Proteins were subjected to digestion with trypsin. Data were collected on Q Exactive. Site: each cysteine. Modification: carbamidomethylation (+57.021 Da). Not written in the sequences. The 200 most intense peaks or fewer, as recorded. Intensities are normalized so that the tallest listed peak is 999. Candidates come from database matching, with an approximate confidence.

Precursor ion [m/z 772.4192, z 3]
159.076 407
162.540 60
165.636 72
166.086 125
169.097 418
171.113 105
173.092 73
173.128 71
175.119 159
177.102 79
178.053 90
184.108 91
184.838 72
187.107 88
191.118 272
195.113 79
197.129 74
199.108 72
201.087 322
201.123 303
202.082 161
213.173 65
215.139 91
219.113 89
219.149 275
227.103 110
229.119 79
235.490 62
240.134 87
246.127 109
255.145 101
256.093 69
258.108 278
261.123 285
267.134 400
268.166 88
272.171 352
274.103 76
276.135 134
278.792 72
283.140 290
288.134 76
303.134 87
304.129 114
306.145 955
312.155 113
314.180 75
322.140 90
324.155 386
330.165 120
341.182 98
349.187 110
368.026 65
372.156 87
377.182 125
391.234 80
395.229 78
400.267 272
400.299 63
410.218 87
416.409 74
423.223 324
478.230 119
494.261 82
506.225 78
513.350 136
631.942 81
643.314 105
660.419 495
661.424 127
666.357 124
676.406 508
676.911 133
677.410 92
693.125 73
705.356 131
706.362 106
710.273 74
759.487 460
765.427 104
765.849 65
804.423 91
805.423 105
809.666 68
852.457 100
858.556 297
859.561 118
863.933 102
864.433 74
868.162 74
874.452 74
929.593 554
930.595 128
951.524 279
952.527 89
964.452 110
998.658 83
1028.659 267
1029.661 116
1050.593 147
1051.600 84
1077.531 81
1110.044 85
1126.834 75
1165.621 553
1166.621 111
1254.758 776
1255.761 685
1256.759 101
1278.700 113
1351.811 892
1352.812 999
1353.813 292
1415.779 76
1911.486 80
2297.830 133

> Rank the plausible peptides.
TGFAEGSLSNPPEVAVVFLKPR
Probability correct: 0.99

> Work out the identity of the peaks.
159.076: b2+, 175.119: y1+, 255.145: y2-NH3+, 256.093: internal-EGS-H2O, 258.108: internal-AEG, 272.171: y2+, 274.103: internal-EGS, 276.135: internal-GFA, 288.134: b3-H2O+, 306.145: b3+, 324.155: internal-PPE, 349.187: a4+, 377.182: b4+, 400.267: y3+, 423.223: internal-PPEV, 478.230: a5+, 494.261: internal-PPEVA, 506.225: b5+, 513.350: y4+, 660.419: y5+, 661.424: y5+ 13C, 676.406: y12++, 676.911: y12++ 13C, 677.410: y12++ 13C2, 759.487: y6+, 858.556: y7+, 859.561: y7+ 13C, 929.593: y8+, 930.595: y8+ 13C, 1028.659: y9+, 1029.661: y9+ 13C, 1254.758: y11+, 1255.761: y11+ 13C, 1256.759: y11+ 13C2, 1351.811: y12+, 1352.812: y12+ 13C, 1353.813: y12+ 13C2

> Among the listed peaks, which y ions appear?
y1, y2, y3, y4, y5, y6, y7, y8, y9, y11 and y12.